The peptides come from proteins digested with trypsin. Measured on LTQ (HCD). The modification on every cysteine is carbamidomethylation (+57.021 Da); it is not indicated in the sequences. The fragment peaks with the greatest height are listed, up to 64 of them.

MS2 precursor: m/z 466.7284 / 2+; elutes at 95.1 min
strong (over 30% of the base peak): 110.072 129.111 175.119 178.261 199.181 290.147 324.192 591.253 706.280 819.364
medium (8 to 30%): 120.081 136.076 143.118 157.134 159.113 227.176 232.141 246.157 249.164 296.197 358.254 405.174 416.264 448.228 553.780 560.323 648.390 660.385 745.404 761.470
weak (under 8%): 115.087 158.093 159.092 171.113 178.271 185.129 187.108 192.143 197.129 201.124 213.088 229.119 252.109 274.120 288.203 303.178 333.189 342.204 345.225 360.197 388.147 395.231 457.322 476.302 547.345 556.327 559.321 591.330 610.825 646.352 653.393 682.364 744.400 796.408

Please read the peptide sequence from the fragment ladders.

The precursor's neutral mass is 931.442 Da, given m/z 466.7284 and charge 2+.

y series, reading in from the C-terminus, initial value water plus a proton (19.018):
y1 175.119: +156.101 = R
y2 290.147: +115.028 = D
y3 405.174: +115.027 = a mass that would fit D
y4 591.253: +186.079 = W
y5 706.280: +115.027 = D
y6 819.364: +113.084 = L/I
MH+ minus the last y ion: 113.09 = L/I

In the b series, reading runs from the N-terminus and begins at a proton (1.007):
b2 227.176: +226.169 = a mass that would fit L/I + L/I
b3 342.204: +115.028 = D

From these steps alone: LLDW[gap 115.027]DR. L is written for L/I.

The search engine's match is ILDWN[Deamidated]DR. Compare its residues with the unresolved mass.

N[Deamidated] accounts for the 115.027 gap (calc. 115.027).
Peptide mass: 931.440 Da (calculated).

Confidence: 0.99
Assignments:
y1 175.12
y2 290.15
y3 405.17
y4 591.25
y5 706.28
y6 819.36
b2 227.18
b3 342.20
y1-NH3 158.09
y3-NH3 388.15
b3-H2O 324.19
a2 199.18
int. LD-CO 201.12
int. LD 229.12
Imm-W 159.09